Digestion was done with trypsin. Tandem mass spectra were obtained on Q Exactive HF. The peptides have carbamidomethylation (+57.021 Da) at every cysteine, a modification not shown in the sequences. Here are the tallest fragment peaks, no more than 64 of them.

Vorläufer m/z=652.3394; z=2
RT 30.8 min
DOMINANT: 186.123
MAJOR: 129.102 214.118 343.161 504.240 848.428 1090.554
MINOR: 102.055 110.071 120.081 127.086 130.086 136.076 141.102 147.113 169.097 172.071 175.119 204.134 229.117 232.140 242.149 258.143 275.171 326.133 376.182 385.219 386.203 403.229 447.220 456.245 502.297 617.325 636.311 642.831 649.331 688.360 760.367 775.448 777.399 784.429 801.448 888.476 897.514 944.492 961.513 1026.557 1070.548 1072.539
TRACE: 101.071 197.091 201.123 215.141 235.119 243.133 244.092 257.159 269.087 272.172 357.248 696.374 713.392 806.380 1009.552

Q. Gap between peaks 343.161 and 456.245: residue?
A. They sit 113.084 apart, and that matches leucine or isoleucine (L/I) (residue mass 113.084).

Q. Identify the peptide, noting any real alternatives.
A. NVELAQM[+15.9949]VQQK
Estimated probability: 0.99
Competing matches: -

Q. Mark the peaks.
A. 101.071 [Q immonium]; 102.055 [E immonium]; 129.102 [y(1)-H2O+]; 130.086 [y(1)-NH3+]; 147.113 [y(1)+]; 186.123 [a(2)+]; 197.091 [b(2)-NH3+]; 201.123 [internal-VE-CO]; 214.118 [b(2)+]; 229.117 [internal-VE]; 243.133 [internal-EL]; 257.159 [y(2)-H2O+]; 258.143 [y(2)-NH3+]; 275.171 [y(2)+]; 326.133 [b(3)-NH3+]; 343.161 [b(3)+]; 385.219 [y(3)-H2O+]; 386.203 [y(3)-NH3+]; 403.229 [y(3)+]; 456.245 [b(4)+]; 502.297 [y(4)+]; 649.331 [y(5)+]; 713.392 [y(6)-CH4SO+]; 760.367 [y(6)-NH3+]; 784.429 [y(7)-CH4SO+]; 848.428 [y(7)+]; 897.514 [y(8)-CH4SO+]; 944.492 [y(8)-NH3+]; 961.513 [y(8)+]; 1026.557 [y(9)-CH4SO+]; 1072.539 [y(9)-H2O+]; 1090.554 [y(9)+]
Probably mixed in: GNNESLAIGAGDGK/2 at m/z 651.82, with 172.071 [b(2)+]; 204.134 [y(2)+]; 376.182 [y(4)+]; 447.220 [y(5)+]; 504.240 [y(6)+]; 617.325 [y(7)+]; 688.360 [y(8)+]; 801.448 [y(9)+]; 888.476 [y(10)+]